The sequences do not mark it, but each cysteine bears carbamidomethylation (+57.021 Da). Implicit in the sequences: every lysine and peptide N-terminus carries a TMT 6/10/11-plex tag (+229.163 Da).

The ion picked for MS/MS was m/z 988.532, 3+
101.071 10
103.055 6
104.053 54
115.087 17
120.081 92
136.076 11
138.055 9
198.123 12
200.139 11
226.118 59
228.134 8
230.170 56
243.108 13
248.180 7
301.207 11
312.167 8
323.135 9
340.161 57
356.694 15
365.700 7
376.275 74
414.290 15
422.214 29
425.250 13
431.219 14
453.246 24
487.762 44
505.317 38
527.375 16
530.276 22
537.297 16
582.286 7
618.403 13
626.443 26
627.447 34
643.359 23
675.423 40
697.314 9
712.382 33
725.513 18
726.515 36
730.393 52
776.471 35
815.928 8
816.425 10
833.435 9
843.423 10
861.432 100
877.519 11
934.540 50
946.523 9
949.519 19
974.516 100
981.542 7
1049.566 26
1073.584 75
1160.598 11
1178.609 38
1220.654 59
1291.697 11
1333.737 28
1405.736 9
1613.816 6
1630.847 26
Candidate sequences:
- GNELSMLVFLPQNIEDGTTGLEK (99%)
Formula: C125[13C]8H217N29[15N]2O42S; Calculated monoisotopic mass: 2962.5727 Da; Cleavages seen: 19 of 22; Source protein: Leukocyte elastase inhibitor (LOC100695799, I3KNE2); Residues: 260-282
Peaks accounted for: y1 376.275, y2 505.317, y3 618.403, y4 675.423, y5 776.471, y6 877.519, y7 934.540, y8 1049.566, y9 1178.609, y10 1291.697, y11 1405.736, y13 1630.847, y13++ 815.928, b3 530.276, b4 643.359, b5 730.393, b6 861.432, b7 974.516, b8 1073.584, b9 1220.654, b10 1333.737, y9-H2O 1160.598, y13-NH3 1613.816, b5-H2O 712.382, b6-H2O 843.423, a6 833.435, a7 946.523, int(PQ-CO) 198.123, int(NI-CO) 200.139, int(PQ) 226.118, int(NI) 228.134, int(QN) 243.108, int(PQN) 340.161, int(LPQN) 453.246, int(PQNIE) 582.286, int(PQNIED) 697.314, imm(Q) 101.071, imm(M) 104.053, imm(F) 120.081, whole tag 230.170, y13++ iso1 816.425

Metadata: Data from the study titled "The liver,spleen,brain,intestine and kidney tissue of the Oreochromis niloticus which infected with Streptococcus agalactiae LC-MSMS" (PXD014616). The biological material was derived from Oreochromis niloticus niloticus. Sample conditions: fraction: 10. The digesting enzyme was trypsin. Fragment spectra were generated by HCD and measured on Q Exactive.